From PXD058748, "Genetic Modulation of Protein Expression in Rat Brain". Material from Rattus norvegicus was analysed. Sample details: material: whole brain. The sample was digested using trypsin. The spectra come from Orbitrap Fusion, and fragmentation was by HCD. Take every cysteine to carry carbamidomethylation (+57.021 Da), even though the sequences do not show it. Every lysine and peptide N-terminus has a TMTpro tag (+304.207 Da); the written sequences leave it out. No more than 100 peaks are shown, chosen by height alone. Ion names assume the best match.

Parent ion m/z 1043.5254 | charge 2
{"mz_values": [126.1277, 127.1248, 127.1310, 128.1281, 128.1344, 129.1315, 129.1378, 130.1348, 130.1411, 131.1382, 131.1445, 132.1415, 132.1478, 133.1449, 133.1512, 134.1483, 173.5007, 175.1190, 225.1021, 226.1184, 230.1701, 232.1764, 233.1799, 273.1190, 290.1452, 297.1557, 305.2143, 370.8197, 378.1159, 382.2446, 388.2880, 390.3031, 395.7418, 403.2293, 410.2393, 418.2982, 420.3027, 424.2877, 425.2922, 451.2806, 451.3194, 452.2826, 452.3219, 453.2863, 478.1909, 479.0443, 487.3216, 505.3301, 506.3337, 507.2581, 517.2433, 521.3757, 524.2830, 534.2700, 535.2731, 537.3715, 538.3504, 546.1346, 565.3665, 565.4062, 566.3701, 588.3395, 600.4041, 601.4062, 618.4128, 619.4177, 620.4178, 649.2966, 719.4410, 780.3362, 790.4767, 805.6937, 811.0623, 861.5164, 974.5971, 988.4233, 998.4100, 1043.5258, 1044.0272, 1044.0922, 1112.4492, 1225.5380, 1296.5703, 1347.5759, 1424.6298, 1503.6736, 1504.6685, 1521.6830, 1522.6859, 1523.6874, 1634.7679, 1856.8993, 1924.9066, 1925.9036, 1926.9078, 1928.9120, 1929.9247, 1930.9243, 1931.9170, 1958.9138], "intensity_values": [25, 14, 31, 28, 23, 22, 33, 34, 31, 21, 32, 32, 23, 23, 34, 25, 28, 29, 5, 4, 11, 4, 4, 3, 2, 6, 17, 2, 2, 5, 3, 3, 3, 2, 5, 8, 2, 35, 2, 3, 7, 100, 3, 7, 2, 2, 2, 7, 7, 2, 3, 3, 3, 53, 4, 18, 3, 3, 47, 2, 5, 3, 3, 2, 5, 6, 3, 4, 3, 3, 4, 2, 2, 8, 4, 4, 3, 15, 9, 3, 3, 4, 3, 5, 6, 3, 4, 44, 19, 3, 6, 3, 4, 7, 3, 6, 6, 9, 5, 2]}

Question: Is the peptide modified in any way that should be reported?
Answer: Nope.

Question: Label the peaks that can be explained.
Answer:
175.1190	y1
290.1452	y2
403.2293	y3
534.2700	y4
649.2966	y5
780.3362	y6
998.4100	y8
1112.4492	y9
1225.5380	y10
1296.5703	y11
1424.6298	y13
1521.6830	y14
1634.7679	y15
452.2826	b1
565.3665	b2
719.4410	b4
790.4767	b5
861.5164	b6
974.5971	b7
273.1190	y2-NH3
517.2433	y4-NH3
1503.6736	y14-H2O
1504.6685	y14-NH3
424.2877	a1
537.3715	a2
1043.5258	p^2+
226.1184	int(PGA)
297.1557	int(PGAA)
378.1159	int(MMD)
410.2393	int(PGAAL)
524.2830	int(PGAALN)
305.2143	intact tag
126.1277	tag reporter
127.1248	tag reporter
127.1310	tag reporter
128.1281	tag reporter
128.1344	tag reporter
129.1315	tag reporter
129.1378	tag reporter
130.1348	tag reporter
130.1411	tag reporter
131.1382	tag reporter
131.1445	tag reporter
132.1415	tag reporter
132.1478	tag reporter
133.1449	tag reporter
133.1512	tag reporter
134.1483	tag reporter
425.2922	a1 isotope
453.2863	b1 isotope
535.2731	y4 isotope
566.3701	b2 isotope
1044.0272	p^2+ isotope
1522.6859	y14 isotope
1523.6874	y14 2nd isotope

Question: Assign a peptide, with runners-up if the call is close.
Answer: FIPGAALNSMMDMLDR
Conf.: 0.99